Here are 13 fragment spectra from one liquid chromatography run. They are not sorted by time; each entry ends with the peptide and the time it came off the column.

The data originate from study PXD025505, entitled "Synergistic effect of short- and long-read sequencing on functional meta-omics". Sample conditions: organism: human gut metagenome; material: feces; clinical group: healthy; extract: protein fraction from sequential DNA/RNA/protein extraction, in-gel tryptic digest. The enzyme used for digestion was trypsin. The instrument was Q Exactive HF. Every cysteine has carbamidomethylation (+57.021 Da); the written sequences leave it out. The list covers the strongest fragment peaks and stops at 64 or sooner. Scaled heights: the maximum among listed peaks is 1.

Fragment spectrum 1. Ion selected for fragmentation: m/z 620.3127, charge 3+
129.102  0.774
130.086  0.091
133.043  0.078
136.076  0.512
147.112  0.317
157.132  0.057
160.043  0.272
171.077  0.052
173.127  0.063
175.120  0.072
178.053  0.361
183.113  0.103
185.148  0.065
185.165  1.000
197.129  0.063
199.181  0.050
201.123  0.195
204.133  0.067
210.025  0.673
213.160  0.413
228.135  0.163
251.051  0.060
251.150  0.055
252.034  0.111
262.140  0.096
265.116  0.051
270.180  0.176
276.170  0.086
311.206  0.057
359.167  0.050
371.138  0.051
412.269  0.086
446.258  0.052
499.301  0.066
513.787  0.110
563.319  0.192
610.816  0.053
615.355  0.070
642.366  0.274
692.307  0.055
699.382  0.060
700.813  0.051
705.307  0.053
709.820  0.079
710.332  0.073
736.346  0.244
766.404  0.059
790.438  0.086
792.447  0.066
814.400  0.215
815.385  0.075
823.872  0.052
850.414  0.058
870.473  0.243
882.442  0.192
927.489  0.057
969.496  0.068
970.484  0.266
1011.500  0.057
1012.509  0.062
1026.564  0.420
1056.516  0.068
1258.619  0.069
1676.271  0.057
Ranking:
#1 LVEVCTTEIDATDHKK	secure, 99%
Assignments:
ion	m/z
y1-H2O	129.102
y1-NH3	130.086
imm(C(cam))	133.043
y1	147.112
a2	185.165
b2	213.160
y3	412.269
y6	699.382
y12-H2O^2	700.813
y12^2	709.820
y7	814.400
y14-NH3^2	815.385
y14^2	823.872
y8	927.489
y9	1056.516
y11	1258.619
tR = 33.2 min

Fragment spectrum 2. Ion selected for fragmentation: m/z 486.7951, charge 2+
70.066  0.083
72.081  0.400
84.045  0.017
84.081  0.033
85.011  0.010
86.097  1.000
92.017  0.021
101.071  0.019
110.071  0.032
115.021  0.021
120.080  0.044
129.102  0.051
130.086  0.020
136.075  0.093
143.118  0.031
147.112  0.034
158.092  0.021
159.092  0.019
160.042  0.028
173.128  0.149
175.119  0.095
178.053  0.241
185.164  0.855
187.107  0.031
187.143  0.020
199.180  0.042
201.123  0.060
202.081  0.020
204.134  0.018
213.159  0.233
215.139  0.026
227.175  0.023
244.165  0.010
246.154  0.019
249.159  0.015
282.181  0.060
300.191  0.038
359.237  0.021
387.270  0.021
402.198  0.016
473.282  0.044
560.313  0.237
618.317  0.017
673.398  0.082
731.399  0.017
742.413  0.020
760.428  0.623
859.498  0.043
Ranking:
#1 LVSISNIAR	secure, 99%
Assignments:
ion	m/z
imm(V)	72.081
imm(L/I)	86.097
y1-NH3	158.092
internal SI-CO	173.128
y1	175.119
a2	185.164
internal VS	187.107
internal SI	201.123
internal SN	202.081
b2	213.159
y2	246.154
b3-H2O	282.181
b3	300.191
y3	359.237
internal SISN	402.198
y4	473.282
y5	560.313
y6	673.398
y7-H2O	742.413
y7	760.428
y8	859.498
tR = 46.3 min

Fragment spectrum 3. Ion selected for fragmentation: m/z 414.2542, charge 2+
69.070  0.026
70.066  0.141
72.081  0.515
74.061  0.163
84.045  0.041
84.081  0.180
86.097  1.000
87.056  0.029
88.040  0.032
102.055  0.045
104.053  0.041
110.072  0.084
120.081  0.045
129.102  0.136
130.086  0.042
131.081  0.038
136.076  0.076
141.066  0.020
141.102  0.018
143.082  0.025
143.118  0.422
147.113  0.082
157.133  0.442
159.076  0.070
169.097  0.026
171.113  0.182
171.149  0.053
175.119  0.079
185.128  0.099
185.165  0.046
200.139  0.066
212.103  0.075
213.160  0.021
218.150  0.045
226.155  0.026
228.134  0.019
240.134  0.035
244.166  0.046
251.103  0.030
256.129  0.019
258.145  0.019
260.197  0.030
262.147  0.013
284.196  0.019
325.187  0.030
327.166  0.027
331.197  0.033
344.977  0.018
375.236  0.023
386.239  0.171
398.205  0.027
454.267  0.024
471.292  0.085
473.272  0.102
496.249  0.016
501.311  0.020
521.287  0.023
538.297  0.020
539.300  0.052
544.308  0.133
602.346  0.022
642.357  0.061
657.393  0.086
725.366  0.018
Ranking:
#1 AVIASPAAK	secure, 99%
Assignments:
ion	m/z
imm(P)	70.066
imm(V)	72.081
imm(K-NH3)	84.081
imm(L/I)	86.097
y1-H2O	129.102
y1-NH3	130.086
internal AS-CO	131.081
internal AS-H2O	141.066
internal PA-CO	141.102
internal AA	143.082
a2	143.118
y1	147.113
internal IA-CO	157.133
internal AS	159.076
internal PA	169.097
b2	171.113
internal IA	185.128
internal VI-CO	185.165
y2-H2O	200.139
internal VI	213.160
y2	218.150
y5-H2O^2	228.134
internal PAA	240.134
internal ASP	256.129
b3	284.196
internal ASPA	327.166
y4	386.239
y5	473.272
y6	544.308
y7	657.393
tR = 20.1 min

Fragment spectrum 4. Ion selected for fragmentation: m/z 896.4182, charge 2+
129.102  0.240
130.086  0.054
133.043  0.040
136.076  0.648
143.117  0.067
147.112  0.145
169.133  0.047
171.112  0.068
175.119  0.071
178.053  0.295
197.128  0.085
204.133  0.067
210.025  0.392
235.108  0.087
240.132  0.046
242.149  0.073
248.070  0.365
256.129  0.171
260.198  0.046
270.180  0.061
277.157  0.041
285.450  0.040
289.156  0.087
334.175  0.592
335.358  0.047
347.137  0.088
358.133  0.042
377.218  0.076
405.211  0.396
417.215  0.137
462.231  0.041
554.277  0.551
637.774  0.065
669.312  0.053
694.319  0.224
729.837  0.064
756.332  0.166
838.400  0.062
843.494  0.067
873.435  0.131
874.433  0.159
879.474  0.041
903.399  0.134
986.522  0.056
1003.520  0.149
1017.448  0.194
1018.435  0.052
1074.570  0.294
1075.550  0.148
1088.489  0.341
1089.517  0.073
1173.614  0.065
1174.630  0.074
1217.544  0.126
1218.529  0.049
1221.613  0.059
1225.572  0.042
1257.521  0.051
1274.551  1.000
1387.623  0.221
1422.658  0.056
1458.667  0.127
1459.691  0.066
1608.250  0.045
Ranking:
#1 GLYAIGEANFSDHGANR	probable, 90%
Assignments:
ion	m/z
imm(Y)	136.076
a2	143.117
b2	171.112
y1	175.119
internal YA	235.108
internal AIG	242.149
y2	289.156
b3	334.175
a4	377.218
b4	405.211
y4	417.215
y5	554.277
y12^2	637.774
y6	669.312
y13^2	694.319
y14^2	729.837
y7	756.332
y8	903.399
y9	1017.448
y10	1088.489
y11	1217.544
y12-NH3	1257.521
y12	1274.551
y13	1387.623
y14	1458.667
tR = 50.4 min

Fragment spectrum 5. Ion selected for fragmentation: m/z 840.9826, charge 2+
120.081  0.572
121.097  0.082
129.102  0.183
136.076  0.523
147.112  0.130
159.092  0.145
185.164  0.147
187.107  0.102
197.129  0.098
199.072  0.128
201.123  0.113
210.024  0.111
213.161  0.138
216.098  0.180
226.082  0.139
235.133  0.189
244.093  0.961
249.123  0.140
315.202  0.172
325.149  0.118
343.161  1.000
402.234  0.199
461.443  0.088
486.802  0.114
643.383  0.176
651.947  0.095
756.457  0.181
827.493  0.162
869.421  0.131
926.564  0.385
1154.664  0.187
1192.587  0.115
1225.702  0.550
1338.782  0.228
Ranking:
#1 NEVIADIVALLQSPAK	secure, 99%
Assignments:
ion	m/z
y1-H2O	129.102
y1	147.112
internal VI-CO	185.164
y2-NH3	201.123
internal VI	213.161
a2	216.098
b2-H2O	226.082
b2	244.093
y3	315.202
b3-H2O	325.149
b3	343.161
y4	402.234
y6	643.383
y7	756.457
y8	827.493
y9	926.564
y11	1154.664
y12	1225.702
y13	1338.782
tR = 106.8 min

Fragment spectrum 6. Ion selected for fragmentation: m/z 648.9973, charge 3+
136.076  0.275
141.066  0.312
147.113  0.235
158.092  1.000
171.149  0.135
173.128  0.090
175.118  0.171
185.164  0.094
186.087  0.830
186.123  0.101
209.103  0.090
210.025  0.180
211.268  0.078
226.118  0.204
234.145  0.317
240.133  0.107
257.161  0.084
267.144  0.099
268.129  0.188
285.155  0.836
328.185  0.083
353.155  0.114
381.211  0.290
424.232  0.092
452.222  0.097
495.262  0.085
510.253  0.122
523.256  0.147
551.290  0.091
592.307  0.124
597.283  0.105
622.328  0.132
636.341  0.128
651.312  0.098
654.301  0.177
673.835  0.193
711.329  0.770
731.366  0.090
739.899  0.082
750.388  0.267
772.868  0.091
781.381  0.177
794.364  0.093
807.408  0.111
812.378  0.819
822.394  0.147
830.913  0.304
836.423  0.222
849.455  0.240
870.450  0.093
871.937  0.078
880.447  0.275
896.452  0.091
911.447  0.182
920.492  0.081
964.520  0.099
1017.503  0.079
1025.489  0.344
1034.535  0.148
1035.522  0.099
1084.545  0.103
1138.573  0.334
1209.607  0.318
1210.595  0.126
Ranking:
#1 NAVVTNHALNVTGGSEFSK	secure, 99%
Assignments:
ion	m/z
y1	147.113
a2	158.092
b2	186.087
internal HA	209.103
y2	234.145
a3	257.161
b3-H2O	267.144
b3-NH3	268.129
b3	285.155
internal TNH	353.155
y3	381.211
internal VTNH	452.222
y4	510.253
y5	597.283
y6	654.301
y13^2	673.835
y7	711.329
y15-NH3^2	772.868
y15^2	781.381
y8-H2O	794.364
b8	807.408
y8	812.378
y16-NH3^2	822.394
y16^2	830.913
y17-NH3^2	871.937
y17^2	880.447
y9	911.447
b9	920.492
b10-NH3	1017.503
y10	1025.489
b10	1034.535
y11	1138.573
y12	1209.607
tR = 43.2 min

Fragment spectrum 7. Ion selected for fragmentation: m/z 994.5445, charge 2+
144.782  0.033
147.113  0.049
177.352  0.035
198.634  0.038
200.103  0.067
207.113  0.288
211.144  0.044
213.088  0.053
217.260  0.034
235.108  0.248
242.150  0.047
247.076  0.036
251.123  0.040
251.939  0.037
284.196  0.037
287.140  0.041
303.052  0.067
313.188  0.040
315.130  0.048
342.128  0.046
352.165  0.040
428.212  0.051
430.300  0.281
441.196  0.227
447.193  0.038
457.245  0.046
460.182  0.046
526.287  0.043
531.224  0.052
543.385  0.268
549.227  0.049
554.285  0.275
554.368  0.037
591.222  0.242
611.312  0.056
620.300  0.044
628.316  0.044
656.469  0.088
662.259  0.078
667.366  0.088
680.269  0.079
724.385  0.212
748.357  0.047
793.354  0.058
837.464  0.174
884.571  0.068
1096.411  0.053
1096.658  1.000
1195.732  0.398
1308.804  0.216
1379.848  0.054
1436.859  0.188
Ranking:
#1 SFMDAGALVPDEVIIGILK	secure, 99%
Assignments:
ion	m/z
y1	147.113
internal AGA	200.103
a2	207.113
internal PD	213.088
b2	235.108
internal GAL	242.150
internal MD	247.076
internal ALV	284.196
internal AGAL	313.188
internal DAGA	315.130
internal PDE	342.128
y4	430.300
internal VPDE	441.196
y5	543.385
b6-H2O	591.222
y6	656.469
b7-H2O	662.259
internal PDEVII	667.366
b7	680.269
b8	793.354
y8	884.571
y10	1096.658
y11	1195.732
y12	1308.804
y13	1379.848
y14	1436.859
tR = 108.4 min

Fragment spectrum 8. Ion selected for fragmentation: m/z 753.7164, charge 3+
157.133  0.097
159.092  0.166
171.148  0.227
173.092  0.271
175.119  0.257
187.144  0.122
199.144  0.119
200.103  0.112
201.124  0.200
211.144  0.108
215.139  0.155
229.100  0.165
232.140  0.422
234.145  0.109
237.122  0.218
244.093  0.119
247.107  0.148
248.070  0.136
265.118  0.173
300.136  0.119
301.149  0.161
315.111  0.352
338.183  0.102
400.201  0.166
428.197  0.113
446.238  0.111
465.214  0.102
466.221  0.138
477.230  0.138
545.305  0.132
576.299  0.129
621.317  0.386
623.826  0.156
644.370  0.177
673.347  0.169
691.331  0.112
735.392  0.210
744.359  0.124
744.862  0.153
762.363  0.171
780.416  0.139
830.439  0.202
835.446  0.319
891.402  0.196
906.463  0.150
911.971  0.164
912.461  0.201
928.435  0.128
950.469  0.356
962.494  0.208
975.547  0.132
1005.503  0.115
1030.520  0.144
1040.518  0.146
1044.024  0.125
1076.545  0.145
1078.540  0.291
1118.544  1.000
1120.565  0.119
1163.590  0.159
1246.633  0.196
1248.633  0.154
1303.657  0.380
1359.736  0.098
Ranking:
#1 TAYTYTGAAIKPDFDVVVDGR	secure, 99%
Assignments:
ion	m/z
b2	173.092
y1	175.119
internal GAA	200.103
y2	232.140
internal TGAA	301.149
y4	446.238
y5	545.305
y11^2	623.826
y6	644.370
y16^2	830.439
y8	906.463
y17^2	911.971
y18^2	962.494
b19-H2O^2	1005.503
y19^2	1044.024
y10	1118.544
y11	1246.633
y12	1359.736
tR = 70.2 min

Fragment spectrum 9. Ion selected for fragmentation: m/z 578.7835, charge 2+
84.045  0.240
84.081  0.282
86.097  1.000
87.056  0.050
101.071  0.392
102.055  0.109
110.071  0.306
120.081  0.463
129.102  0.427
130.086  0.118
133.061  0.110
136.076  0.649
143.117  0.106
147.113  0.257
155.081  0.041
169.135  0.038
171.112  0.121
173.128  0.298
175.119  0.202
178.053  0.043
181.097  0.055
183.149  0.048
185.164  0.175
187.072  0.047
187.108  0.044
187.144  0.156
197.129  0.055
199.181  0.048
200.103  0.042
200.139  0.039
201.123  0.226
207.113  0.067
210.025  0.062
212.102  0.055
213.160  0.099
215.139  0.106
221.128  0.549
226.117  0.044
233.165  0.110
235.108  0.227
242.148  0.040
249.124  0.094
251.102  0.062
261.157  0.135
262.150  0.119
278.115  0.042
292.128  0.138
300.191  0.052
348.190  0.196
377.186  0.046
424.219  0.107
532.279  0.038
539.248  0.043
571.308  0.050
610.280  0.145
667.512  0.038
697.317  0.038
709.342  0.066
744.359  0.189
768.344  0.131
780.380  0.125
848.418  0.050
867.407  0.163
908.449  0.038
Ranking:
#1 TFQAVADYNK	secure, 99%
Assignments:
ion	m/z
imm(Q-NH3)	84.045
imm(K-NH3)	84.081
imm(N)	87.056
imm(Q)	101.071
imm(F)	120.081
y1-H2O	129.102
y1-NH3	130.086
imm(Y)	136.076
y1	147.113
a2	221.128
b2	249.124
y2	261.157
b3	377.186
y3	424.219
y4	539.248
y5	610.280
y6	709.342
y7	780.380
y8	908.449
tR = 35.7 min

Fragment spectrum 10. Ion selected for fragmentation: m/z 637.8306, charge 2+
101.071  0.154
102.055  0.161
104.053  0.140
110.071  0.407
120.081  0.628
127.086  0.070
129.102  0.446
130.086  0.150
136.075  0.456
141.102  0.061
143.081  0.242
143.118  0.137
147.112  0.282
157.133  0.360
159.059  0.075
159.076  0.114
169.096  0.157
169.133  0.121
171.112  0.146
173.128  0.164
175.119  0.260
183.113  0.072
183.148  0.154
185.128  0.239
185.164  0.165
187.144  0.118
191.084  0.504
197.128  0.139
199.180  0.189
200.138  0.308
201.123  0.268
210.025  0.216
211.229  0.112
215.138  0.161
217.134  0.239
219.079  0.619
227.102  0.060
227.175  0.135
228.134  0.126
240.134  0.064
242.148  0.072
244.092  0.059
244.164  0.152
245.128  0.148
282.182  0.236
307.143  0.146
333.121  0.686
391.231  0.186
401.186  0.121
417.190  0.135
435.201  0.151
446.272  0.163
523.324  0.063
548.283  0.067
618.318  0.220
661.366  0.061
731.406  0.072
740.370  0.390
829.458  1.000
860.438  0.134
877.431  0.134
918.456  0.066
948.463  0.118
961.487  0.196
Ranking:
#1 SMNIPALIQCK	probable, 90%
Assignments:
ion	m/z
imm(Q)	101.071
imm(M)	104.053
y1-H2O	129.102
y1-NH3	130.086
y1	147.112
a2	191.084
b2	219.079
internal IPA	282.182
y2	307.143
b3	333.121
y3-H2O	417.190
y3	435.201
internal PALIQ	523.324
y4	548.283
y5	661.366
y7	829.458
tR = 64.2 min

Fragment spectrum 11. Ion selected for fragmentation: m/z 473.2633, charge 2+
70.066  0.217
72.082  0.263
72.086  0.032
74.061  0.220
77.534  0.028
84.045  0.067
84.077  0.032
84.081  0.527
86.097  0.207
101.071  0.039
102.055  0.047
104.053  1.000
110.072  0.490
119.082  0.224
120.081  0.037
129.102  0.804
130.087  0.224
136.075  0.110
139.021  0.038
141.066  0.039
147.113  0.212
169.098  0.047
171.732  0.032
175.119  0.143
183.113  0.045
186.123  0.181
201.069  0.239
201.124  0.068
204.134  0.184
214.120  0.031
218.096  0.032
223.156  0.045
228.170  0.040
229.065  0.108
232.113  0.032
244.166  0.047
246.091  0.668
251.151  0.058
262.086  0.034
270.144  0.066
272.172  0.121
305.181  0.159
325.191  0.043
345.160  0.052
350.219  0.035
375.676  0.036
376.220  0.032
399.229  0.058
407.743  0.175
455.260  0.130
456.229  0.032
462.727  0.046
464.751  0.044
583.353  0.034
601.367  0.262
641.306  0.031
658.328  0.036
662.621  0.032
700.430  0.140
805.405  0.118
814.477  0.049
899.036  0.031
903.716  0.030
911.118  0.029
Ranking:
#1 MNVKPATGK	secure, 99%
Assignments:
ion	m/z
imm(P)	70.066
imm(V)	72.082
imm(T)	74.061
imm(K-NH3)	84.081
imm(M)	104.053
y1-H2O	129.102
y1-NH3	130.087
y1	147.113
internal PA	169.098
y2-H2O	186.123
y2	204.134
internal NV	214.120
a2	218.096
internal VK	228.170
b2-NH3	229.065
b2	246.091
internal PAT	270.144
y3	305.181
b3	345.160
y4	376.220
y8-NH3^2	399.229
y8^2	407.743
y5-H2O	455.260
b4-NH3	456.229
precursor-NH3^2	464.751
y6-H2O	583.353
y6	601.367
y7	700.430
y8	814.477
tR = 13.3 min

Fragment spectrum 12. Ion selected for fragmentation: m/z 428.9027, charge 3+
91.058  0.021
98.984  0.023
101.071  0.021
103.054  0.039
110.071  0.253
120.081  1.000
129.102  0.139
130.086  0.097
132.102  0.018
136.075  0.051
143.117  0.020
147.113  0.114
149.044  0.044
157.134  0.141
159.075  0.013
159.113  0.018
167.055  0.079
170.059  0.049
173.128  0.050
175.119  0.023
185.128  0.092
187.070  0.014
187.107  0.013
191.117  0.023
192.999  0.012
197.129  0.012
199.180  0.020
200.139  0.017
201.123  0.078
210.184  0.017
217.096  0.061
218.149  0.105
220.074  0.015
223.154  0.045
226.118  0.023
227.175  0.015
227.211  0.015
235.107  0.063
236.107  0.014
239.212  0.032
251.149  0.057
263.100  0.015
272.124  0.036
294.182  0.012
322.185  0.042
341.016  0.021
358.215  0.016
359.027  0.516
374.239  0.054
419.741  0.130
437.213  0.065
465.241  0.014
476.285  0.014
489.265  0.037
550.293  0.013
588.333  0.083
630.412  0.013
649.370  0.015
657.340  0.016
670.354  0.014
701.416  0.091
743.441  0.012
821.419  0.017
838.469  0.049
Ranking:
#1 FDAIHIVDGVAK	secure, 99%
Assignments:
ion	m/z
imm(H)	110.071
imm(F)	120.081
y1-H2O	129.102
y1-NH3	130.086
y1	147.113
internal AI-CO	157.134
internal DA-CO	159.075
y3^2	159.113
internal AI	185.128
internal DA	187.070
y2-H2O	200.139
y2-NH3	201.123
y2	218.149
internal IH-CO	223.154
a2	235.107
internal IH	251.149
b2	263.100
internal VDG	272.124
internal AIH	322.185
y4	374.239
y8^2	419.741
internal DAIH	437.213
internal HIVD	465.241
y9^2	476.285
y5	489.265
y6	588.333
y7	701.416
y8	838.469
tR = 58.4 min

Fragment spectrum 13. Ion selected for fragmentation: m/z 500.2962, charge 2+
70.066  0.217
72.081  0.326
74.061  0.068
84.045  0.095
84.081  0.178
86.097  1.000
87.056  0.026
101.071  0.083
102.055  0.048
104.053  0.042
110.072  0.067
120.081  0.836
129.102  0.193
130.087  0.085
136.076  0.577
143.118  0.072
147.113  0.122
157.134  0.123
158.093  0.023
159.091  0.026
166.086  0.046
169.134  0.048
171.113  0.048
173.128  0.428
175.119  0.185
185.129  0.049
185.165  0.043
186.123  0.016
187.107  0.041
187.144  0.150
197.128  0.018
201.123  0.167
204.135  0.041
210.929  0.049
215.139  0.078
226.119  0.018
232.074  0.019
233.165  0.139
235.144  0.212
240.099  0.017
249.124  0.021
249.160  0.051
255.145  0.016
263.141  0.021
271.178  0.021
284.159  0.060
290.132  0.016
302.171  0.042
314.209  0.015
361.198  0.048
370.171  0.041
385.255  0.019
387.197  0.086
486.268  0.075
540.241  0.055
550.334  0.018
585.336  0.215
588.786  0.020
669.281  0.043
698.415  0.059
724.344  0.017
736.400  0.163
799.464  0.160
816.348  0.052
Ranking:
#1 TVTIVVPDR	secure, 99%
Assignments:
ion	m/z
imm(P)	70.066
imm(V)	72.081
a1	74.061
imm(L/I)	86.097
y1-NH3	158.093
internal VP-CO	169.134
a2	173.128
y1	175.119
internal TI-CO	187.144
internal VP	197.128
b2	201.123
internal TI	215.139
b3-H2O	284.159
b3	302.171
internal VTI	314.209
y3-NH3	370.171
y3	387.197
y4	486.268
y5	585.336
y6	698.415
y7	799.464
tR = 43.9 min